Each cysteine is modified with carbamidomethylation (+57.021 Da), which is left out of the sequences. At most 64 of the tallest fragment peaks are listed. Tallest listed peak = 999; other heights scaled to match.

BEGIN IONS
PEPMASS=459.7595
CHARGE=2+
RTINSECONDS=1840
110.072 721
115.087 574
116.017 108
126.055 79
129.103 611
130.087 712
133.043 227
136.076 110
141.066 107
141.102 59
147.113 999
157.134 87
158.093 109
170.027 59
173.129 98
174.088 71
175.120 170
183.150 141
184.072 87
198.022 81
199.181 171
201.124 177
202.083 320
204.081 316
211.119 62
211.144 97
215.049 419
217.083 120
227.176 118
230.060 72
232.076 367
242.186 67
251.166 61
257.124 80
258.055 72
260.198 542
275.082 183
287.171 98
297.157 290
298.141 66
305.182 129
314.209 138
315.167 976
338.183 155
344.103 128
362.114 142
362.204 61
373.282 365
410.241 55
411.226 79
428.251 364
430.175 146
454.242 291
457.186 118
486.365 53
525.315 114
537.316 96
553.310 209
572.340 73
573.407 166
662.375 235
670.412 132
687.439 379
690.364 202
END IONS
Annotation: 147.113: y1; 260.198: y2; 373.282: y3; 486.365: y4; 687.439: y6; 232.076: b2; 129.103: y1-H2O; 130.087: y1-NH3; 242.186: y2-H2O; 670.412: y6-NH3; 204.081: a2; 297.157: int NSI-H2O; 314.209: int SIL; 315.167: int NSI; 344.103: int CNS-H2O; 362.114: int CNS; 428.251: int NSIL; 133.043: Imm-C(cam)
Top candidate: ACNSILIK
Confidence: 99%
Mods: only the fixed ones
Formula: C39H71N11O12S
Precursor mass error: +4.4 ppm
Matched intensity: 50%
Backbone bonds with an ion: 5 of 7
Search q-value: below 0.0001
Neutral mass: 917.504 Da
Apparently also in the isolation window: ARPEVHLPLGSAK/3 at m/z 458.94, with 305.182: y3; 362.204: y4; 454.242: b4; 553.310: b5; 572.340: y6

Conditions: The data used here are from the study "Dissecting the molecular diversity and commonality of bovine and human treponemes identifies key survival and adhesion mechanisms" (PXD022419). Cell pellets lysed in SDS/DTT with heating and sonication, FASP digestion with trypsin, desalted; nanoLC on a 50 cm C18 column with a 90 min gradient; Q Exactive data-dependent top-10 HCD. The sample: material: cell pellet. Protein digestion was performed with trypsin. MS instrument: Q Exactive.